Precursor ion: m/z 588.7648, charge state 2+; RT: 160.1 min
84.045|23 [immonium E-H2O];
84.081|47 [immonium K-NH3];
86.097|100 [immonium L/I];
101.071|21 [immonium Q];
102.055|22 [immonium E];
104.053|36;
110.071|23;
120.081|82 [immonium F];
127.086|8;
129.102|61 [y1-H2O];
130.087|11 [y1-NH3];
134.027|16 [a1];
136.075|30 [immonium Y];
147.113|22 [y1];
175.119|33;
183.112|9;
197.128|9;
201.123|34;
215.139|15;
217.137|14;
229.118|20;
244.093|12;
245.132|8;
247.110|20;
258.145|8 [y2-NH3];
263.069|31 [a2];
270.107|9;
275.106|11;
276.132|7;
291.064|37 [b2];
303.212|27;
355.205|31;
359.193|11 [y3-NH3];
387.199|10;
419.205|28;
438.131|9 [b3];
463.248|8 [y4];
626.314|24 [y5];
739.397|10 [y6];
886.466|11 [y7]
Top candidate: C(+58.01)EFIYSTQK 0.99
Mods: carboxymethylation on C1; Formula: C52H77N11O18S; Intensity explained: 62%; Backbone bonds with an ion: 5 of 8; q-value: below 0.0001; Residues whose order the peaks leave open: C1-E2, S6-Q8

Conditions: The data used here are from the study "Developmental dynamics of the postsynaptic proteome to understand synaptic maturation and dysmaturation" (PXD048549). The study covers Callithrix jacchus and Mus musculus. The study tracks how the protein composition of the postsynaptic density changes during brain development in mice (2 to 12 weeks) and common marmosets (0 to 24 months) using label-free proteomics of purified postsynaptic density fractions. This dataset holds a single marmoset brain run, so it supports no within-dataset comparison. The sample: health: normal; time: adult; extract: postsynaptic density fraction. The peptides result from digestion with trypsin. Spectra were acquired by HCD fragmentation; the instrument was Q Exactive HF-X.